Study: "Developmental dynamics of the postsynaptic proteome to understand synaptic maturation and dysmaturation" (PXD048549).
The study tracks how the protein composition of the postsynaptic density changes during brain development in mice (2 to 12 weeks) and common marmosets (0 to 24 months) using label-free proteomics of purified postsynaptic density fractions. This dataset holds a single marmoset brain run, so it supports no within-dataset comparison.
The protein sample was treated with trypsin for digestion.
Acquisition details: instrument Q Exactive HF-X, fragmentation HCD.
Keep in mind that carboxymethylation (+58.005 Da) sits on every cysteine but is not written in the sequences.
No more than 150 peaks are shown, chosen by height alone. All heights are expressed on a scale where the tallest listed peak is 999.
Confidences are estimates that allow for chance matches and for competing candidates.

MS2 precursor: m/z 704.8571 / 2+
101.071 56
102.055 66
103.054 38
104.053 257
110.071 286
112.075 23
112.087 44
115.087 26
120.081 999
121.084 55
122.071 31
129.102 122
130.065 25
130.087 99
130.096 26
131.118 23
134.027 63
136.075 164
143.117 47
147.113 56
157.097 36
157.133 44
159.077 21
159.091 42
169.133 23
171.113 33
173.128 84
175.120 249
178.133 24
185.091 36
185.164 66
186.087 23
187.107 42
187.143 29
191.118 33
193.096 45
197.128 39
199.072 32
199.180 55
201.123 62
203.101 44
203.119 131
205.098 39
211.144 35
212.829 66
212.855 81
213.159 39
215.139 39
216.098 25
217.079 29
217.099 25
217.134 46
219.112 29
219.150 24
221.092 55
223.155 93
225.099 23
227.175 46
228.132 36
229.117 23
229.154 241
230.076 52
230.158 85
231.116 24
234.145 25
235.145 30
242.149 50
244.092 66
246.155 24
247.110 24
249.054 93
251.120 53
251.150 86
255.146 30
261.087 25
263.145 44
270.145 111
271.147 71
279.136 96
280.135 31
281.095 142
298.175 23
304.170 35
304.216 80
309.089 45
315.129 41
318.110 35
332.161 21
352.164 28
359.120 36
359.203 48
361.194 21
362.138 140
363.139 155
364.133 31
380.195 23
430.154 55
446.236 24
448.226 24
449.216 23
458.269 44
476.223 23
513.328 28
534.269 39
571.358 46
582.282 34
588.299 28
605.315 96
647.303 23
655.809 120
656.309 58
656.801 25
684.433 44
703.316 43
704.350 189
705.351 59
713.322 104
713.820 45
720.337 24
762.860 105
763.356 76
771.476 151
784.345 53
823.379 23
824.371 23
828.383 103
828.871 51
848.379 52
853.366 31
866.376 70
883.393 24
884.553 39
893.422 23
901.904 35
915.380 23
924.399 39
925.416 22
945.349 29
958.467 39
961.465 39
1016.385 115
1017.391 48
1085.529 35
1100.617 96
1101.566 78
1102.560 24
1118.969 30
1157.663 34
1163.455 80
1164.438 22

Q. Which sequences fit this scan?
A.
1. FCSEISLIVSPR [probable]

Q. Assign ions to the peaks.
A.
175.120	y1
359.203	y3
458.269	y4
571.358	y5
684.433	y6
771.476	y7
884.553	y8
1100.617	y10
309.089	b2
255.146	y2-NH3
281.095	a2
102.055	imm E
112.087	imm R-NH3
120.081	imm F
121.084	imm F isotope

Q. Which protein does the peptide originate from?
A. Formin-2 (Fmn2, Q9JL04, Mus musculus), residues 768 to 779; it is shared, with other genes numbering 1.